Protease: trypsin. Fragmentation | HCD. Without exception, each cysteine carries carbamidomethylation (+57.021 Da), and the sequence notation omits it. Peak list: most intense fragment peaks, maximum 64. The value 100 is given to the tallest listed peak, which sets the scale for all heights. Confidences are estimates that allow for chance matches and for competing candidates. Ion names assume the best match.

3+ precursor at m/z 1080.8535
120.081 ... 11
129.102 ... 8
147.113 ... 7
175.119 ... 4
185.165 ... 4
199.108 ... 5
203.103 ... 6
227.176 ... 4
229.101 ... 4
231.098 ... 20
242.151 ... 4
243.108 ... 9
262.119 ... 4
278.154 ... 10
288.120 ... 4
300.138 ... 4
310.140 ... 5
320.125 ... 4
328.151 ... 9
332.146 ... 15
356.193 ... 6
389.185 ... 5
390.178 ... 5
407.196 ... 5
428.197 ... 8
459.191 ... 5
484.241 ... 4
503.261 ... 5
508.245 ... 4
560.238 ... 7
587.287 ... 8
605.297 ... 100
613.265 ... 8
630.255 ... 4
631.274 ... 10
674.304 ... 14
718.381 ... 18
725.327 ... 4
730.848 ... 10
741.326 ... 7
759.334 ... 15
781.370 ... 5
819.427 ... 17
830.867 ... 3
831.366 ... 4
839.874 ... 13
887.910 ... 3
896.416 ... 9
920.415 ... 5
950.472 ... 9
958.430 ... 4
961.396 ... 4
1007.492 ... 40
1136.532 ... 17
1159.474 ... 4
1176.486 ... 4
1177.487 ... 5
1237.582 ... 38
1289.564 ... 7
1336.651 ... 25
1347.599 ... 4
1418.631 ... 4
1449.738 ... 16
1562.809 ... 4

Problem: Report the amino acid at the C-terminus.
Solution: Lysine (K)

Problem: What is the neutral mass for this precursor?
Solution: Mass (neutral) 3239.539 Da, computed as (m/z − 1.00728) × 3.

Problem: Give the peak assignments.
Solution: 147.11 = y1 +K, 278.15 = y2 +M, 407.20 = y3 +E, 508.25 = y4 +T, 605.30 = y5 +P, 718.38 = y6 +L, 819.43 = y7 +T, 950.47 = y8 +M, 1007.49 = y9 +G, 1136.53 = y10 +E, 1237.58 = y11 +T, 1336.65 = y12 +V, 1449.74 = y13 +L, 1562.81 = y14 +L, 231.10 = b2 +TE, 332.15 = b3 +T, 560.24 = b5 +PM, 631.27 = b6 +A, 759.33 = b7 +Q, 961.40 = b9 +SD, 1176.49 = b11 +SQ, 1289.56 = b12 +L, 129.10 = y1-H2O, 389.19 = y3-H2O, 587.29 = y5-H2O, 613.27 = b6-H2O, 741.33 = b7-H2O, 1418.63 = b13-H2O, 203.10 = a2, 199.11 = internal TP, 227.18 = internal LL, 229.10 = internal PM, 242.15 = internal QL, 243.11 = internal NQ, 262.12 = internal FN, 288.12 = internal TEG, 300.14 = internal PMA, 310.14 = internal ETP-H2O, 328.15 = internal ETP, 356.19 = internal NQL, 390.18 = internal FNQ, 428.20 = internal PMAQ, 459.19 = internal ETPM, 503.26 = internal QLFN, 630.26 = internal PMAQSD, 120.08 = immonium F, 1177.49 = b11 iso1

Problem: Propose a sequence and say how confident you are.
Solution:
1. TETPMAQSDSQLFNQLLVTEGMTLPTEMK (confidence 0.99)

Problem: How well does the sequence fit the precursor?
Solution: Error in ppm: -0.4 (calculated m/z 1080.8539).